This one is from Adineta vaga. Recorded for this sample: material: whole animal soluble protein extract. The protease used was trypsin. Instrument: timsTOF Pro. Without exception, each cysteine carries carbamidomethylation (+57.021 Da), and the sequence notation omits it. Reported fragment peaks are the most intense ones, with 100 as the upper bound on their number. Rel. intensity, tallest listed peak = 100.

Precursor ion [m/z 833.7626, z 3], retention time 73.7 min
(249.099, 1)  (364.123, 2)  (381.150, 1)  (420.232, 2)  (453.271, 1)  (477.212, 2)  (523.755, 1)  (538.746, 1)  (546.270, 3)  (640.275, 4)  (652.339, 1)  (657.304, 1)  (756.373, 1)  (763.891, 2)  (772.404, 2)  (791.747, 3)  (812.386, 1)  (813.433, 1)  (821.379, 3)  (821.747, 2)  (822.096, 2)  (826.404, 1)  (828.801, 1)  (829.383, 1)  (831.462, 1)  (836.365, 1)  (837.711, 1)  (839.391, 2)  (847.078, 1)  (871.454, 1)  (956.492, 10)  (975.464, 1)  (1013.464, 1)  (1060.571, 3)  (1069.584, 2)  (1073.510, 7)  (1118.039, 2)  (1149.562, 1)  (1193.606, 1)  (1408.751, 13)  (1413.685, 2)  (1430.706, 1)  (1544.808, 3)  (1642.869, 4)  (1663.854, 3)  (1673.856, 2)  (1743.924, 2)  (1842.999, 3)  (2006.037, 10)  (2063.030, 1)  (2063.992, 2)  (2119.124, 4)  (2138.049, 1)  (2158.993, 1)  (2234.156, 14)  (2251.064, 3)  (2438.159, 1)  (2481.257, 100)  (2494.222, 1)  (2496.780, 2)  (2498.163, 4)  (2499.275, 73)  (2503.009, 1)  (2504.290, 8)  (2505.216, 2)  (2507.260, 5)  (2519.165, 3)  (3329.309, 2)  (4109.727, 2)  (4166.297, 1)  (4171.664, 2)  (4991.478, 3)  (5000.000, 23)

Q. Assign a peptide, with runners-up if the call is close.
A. QHDIYVTPHPIEIPYYLCIK [0.99]

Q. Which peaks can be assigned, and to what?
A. 2499.28 parent | 2234.16 y18 | 1408.75 y11 | 2006.04 y16 | 956.49 y7 | 1073.51 b9-H2O | 640.28 b5-NH3 | 2119.12 y17 | 1642.87 y13 | 1843.00 y15 | 546.27 b9++ | 772.40 b13++ | 839.39 b7-H2O | 420.23 y3 | 1743.92 y14 | 1413.69 b12-NH3 | 364.12 b3-NH3 | 477.21 b4-NH3 | 763.89 b13-NH3++ | 1069.58 y8 | 756.37 b6 | 2063.03 b17-NH3 | 975.46 b16-NH3++ | 1430.71 b12 | 657.30 b5 | 249.10 b2-NH3 | 813.43 y13-NH3++ | 453.27 internal-PIEI | 381.15 b3

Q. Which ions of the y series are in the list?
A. y3, y7, y8, y11, y13, y14, y15, y16, y17 and y18.

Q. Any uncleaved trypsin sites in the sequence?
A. No, none.

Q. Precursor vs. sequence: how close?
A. The calculated m/z comes out at 833.7629, for an error of -0.3 ppm.